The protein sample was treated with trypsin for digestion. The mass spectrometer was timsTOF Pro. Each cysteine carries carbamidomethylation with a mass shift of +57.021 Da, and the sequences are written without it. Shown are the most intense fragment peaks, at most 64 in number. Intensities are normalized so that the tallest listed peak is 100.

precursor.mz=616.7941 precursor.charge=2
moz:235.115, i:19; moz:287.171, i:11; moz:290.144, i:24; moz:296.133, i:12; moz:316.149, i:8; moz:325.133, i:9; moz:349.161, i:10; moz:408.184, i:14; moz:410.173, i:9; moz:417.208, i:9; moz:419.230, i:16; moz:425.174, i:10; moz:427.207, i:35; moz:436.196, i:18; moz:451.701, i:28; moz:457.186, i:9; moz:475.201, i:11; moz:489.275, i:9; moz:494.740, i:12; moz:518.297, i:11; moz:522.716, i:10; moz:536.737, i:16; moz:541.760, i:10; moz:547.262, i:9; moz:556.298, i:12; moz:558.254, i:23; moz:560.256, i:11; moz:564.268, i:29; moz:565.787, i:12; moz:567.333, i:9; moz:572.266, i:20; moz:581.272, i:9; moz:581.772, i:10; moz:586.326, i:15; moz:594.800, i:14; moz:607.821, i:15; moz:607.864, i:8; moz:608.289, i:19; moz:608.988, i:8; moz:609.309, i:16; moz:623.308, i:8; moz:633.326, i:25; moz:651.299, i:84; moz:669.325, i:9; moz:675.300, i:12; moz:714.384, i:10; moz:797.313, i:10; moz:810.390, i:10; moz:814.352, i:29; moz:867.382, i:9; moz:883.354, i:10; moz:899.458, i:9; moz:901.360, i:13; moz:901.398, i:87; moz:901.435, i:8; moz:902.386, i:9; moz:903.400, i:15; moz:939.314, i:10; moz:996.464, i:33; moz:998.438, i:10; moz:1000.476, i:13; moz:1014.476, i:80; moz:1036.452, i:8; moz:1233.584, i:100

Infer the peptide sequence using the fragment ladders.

At charge 2+, a precursor m/z of 616.7941 gives a neutral mass of 1231.574 Da.

Here is the y series, read from the C-terminus and starting from water plus a proton (19.018):
y2 290.144: +271.126 = a gap (could be D + R, in either order)
y3 427.207: +137.063 = H
y4 564.268: +137.061 = H
y5 651.299: +87.031 = S
y6 814.352: +163.053 = Y
y7 901.398: +87.046 = S
y8 1014.476: +113.078 = L/I
MH+ minus the last y ion: 218.10 = a gap (could be A + F, in either order)

b series, N-terminal end first, starting from the mass of a proton (1.007):
b 419.230: +418.223 = residues not identified by this step
b 669.325: +250.095 = a gap (could be S + Y, in either order)

Reading, N- to C-terminus: [218.10]LSYSHH[271.126] (unresolved stretches are given as masses). Each L may be isoleucine.

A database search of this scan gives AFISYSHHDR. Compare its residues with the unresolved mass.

218.10: AF, 218.106 by calculation
271.126: DR, 271.128 by calculation
Calculated mass 1231.573 Da; observed 1231.574 Da.

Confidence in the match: 0.99
Marked peaks: 290.144 (y2), 410.173 (y3-NH3), 419.230 (b4), 427.207 (y3), 564.268 (y4), 572.266 (y9-H2O++), 581.272 (y9++), 581.772 (y9++ iso1), 608.289 (precursor-NH3++), 651.299 (y5), 669.325 (b6), 814.352 (y6), 901.398 (y7), 996.464 (y8-H2O), 1014.476 (y8)